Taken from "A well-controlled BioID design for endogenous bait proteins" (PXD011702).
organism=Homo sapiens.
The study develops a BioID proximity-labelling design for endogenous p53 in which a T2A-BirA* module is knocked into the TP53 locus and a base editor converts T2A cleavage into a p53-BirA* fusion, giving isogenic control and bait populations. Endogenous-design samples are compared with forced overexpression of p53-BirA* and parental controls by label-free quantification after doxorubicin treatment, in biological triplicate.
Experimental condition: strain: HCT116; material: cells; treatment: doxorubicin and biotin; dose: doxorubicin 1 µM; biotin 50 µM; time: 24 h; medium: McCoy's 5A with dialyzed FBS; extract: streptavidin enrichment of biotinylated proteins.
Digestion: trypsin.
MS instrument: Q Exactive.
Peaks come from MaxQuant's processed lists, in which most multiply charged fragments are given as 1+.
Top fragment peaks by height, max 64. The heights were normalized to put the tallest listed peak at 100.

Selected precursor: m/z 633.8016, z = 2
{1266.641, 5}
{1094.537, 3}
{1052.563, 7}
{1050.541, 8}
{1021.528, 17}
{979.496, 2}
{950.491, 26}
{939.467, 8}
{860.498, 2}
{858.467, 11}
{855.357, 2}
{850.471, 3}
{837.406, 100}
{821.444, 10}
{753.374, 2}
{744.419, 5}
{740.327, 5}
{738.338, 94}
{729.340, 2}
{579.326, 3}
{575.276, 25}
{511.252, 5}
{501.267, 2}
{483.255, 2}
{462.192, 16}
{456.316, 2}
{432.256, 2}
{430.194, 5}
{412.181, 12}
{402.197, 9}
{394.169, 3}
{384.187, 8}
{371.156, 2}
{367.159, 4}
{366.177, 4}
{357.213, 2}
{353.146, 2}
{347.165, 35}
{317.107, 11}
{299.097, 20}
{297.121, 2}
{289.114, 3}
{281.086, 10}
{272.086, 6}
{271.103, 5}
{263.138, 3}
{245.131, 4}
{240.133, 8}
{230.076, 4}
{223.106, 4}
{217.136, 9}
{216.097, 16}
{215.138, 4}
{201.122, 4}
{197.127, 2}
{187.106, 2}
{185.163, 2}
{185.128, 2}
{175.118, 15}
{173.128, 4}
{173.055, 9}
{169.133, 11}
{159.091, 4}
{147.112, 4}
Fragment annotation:
mz,ion
175.118,y1
347.165,y3
462.192,y4
575.276,y5
738.338,y6
837.406,y7
950.491,y8
1094.537,y10
173.055,b2
230.076,b3
317.107,b4
430.194,b5
299.097,b4-H2O
412.181,b5-H2O
511.252,b6-H2O
289.114,a4
402.197,a5
173.128,internal-SI-CO
201.122,internal-SI
263.138,internal-VY
357.213,internal-GSIV
What it could be:
#1 GDGSIVYLDGDR: confident, 99%
Formula: C53H83N15O21
Calculated mass: 1265.5888 Da
Error: -0.1 ppm
Bond coverage: 9 of 11
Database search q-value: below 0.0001
From protein: Deubiquitinating protein VCPIP1 (VCPIP1, Q96JH7)
Protein's organism: Homo sapiens
Neutral mass: 1265.589 Da
Stretches of unproven order: G1-D2, G10-D11